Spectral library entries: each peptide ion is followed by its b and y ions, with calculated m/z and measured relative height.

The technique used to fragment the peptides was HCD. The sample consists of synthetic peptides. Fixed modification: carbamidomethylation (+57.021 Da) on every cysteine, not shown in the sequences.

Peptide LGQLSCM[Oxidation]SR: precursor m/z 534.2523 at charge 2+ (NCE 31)
171.113 126 b(2)
175.119 38 y(1)
262.151 75 y(2)
285.112 22 y(4)++
299.171 558 b(3)
328.628 92 y(5)++
385.170 38 y(6)++
409.186 84 y(3)
412.255 39 b(4)
449.199 24 y(7)++
477.710 21 y(8)++
499.287 13 b(5)
569.217 244 y(4)
656.249 999 y(5)
769.333 600 y(6)
897.392 71 y(7)
954.413 279 y(8)

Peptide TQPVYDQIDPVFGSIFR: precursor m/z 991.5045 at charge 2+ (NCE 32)
175.119 151 y(1)
230.114 395 b(2)
322.187 47 y(2)
327.166 79 b(3)
426.235 36 b(4)
435.271 23 y(3)
522.303 29 y(4)
579.325 125 y(5)
726.393 104 y(6)
825.462 35 y(7)
832.384 77 b(7)
876.951 128 y(15)++
922.515 999 y(8)
1037.542 327 y(9)
1150.625 135 y(10)
1278.684 109 y(11)
1393.711 157 y(12)
1556.774 164 y(13)
1752.896 84 y(15)

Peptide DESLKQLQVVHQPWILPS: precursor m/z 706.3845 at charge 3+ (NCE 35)
106.050 4 y(1)
203.103 999 y(2)
245.077 36 b(2)
316.187 58 y(3)
332.109 55 b(3)
407.719 1 b(7)++
445.193 13 b(4)
471.748 4 b(8)++
570.817 1 b(10)++
573.288 8 b(5)
639.346 25 b(11)++
701.346 21 b(6)
703.375 93 b(12)++
708.904 5 y(12)++
751.902 17 b(13)++
814.430 18 b(7)
844.941 66 b(14)++
901.483 50 b(15)++
942.489 9 b(8)
958.025 17 b(16)++
1041.557 9 b(9)
1140.626 10 b(10)
1277.685 4 b(11)

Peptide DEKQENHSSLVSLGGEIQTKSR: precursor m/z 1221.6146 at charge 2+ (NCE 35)
175.119 449 y(1)
262.151 327 y(2)
373.172 125 b(3)
390.246 215 y(3)
491.294 336 y(4)
501.230 309 b(4)
619.352 267 y(5)
630.273 253 b(5)
732.436 365 y(6)
744.316 136 b(6)
849.960 77 y(16)++
881.375 291 b(7)
918.500 195 y(8)
968.407 112 b(8)
975.522 679 y(9)
1055.439 70 b(9)
1088.606 260 y(10)
1099.580 92 y(20)++
1168.523 93 b(10)
1175.638 999 y(11)

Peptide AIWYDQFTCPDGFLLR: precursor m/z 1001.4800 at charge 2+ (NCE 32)
175.119 709 y(1)
288.203 260 y(2)
371.208 490 b(3)
605.377 786 y(5)
817.457 834 y(7)
977.487 941 y(8)
1078.535 893 y(9)
1225.603 999 y(10)
1353.662 322 y(11)
1468.689 620 y(12)
1631.752 321 y(13)

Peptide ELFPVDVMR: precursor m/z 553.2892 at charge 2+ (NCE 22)
175.119 24 y(1)
243.134 325 b(2)
306.159 38 y(2)
358.692 802 y(6)++
390.202 156 b(3)
405.228 32 y(3)
432.226 520 y(7)++
520.255 103 y(4)
619.323 47 y(5)
716.376 999 y(6)
863.444 252 y(7)

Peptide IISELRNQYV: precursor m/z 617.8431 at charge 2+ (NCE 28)
118.086 19 y(1)
227.175 225 b(2)
281.150 59 y(2)
314.207 18 b(3)
443.250 16 b(4)
477.772 41 b(8)++
559.304 26 b(9)++
679.352 60 y(5)
712.435 17 b(6)
792.436 100 y(6)
826.478 17 b(7)
921.479 76 y(7)
954.537 160 b(8)
1008.511 999 y(8)
1117.600 17 b(9)
1121.595 95 y(9)

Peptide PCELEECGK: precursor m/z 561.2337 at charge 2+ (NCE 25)
147.113 69 y(1)
204.134 162 y(2)
258.091 933 b(2)
364.165 320 y(3)
387.133 437 b(3)
493.208 274 y(4)
500.217 212 b(4)
512.707 474 y(8)++
622.250 367 y(5)
629.260 170 b(5)
735.334 452 y(6)
758.303 106 b(6)
864.377 999 y(7)
918.333 49 b(7)
975.355 29 b(8)
1024.407 749 y(8)